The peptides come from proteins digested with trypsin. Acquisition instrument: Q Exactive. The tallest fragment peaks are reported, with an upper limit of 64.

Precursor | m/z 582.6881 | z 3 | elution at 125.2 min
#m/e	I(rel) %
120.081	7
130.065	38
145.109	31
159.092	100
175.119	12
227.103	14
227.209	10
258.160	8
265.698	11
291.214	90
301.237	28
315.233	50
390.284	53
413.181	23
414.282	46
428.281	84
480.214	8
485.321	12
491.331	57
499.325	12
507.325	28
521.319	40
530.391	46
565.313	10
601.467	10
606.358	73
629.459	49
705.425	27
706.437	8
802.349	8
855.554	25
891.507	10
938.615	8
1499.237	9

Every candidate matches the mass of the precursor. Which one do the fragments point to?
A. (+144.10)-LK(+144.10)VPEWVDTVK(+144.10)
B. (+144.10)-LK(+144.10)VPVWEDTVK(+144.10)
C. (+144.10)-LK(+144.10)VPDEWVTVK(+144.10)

(+144.10)-LK(+144.10)VPEWVDTVK(+144.10), candidate A.

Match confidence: almost certain, 99%
Annotation: 145.109 is intact tag, 159.092 is imm W, 227.103 is int PE, 265.698 is b2 2+, 291.214 is y1, 315.233 is b3 2+, 390.284 is y2, 413.181 is int PEW, 428.281 is b5 2+, 491.331 is y3, 521.319 is b6 2+, 530.391 is b2, 601.467 is a3, 606.358 is y4, 629.459 is b3, 705.425 is y5, 855.554 is b5, 891.507 is y6